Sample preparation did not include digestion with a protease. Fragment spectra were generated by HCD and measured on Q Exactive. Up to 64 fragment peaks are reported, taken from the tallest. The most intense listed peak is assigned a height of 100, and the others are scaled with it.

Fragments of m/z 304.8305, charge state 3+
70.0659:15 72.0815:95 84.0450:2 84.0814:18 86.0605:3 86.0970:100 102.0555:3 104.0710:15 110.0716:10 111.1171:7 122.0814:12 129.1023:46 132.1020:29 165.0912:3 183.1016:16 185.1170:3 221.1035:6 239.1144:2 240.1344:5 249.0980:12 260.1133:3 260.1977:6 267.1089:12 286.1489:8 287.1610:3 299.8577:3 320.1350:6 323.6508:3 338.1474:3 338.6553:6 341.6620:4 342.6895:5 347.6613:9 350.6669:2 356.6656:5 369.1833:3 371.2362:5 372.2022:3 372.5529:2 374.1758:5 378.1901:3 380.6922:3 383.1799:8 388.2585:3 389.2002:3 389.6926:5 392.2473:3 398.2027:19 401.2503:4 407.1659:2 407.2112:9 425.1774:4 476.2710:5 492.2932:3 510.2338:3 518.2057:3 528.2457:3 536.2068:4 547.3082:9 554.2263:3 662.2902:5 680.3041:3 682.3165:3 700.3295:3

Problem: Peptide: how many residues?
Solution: 8 amino acid residues.

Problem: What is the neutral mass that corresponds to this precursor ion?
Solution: Using (m/z − 1.00728) × 3, the mass is 911.470 Da.

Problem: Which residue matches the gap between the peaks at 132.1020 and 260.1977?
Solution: Observed 128.0957, residue mass 128.0950, matched to lysine (K).

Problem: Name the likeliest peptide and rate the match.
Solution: VEHASEKL (prob. 99%)

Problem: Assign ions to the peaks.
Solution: 132.1020 = y1 | 260.1977 = y2 | 476.2710 = y4 | 547.3082 = y5 | 342.6895 = y6²⁺ | 407.2112 = y7²⁺ | 371.2362 = y3-H2O | 398.2027 = y7-H2O²⁺ | 239.1144 = internal EH-CO | 249.0980 = internal EH-H2O | 267.1089 = internal EH | 320.1350 = internal EHA-H2O | 338.1474 = internal EHA | 425.1774 = internal EHAS | 72.0815 = imm V | 84.0450 = imm E-H2O | 84.0814 = imm K-NH3 | 86.0970 = imm L/I | 102.0555 = imm E | 110.0716 = imm H

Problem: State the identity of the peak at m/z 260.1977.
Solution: That peak, m/z 260.1977, is y2: the last 2 residues (KL), charge 1+.

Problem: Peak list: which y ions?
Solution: y1, y2, y4, y5, y6 and y7.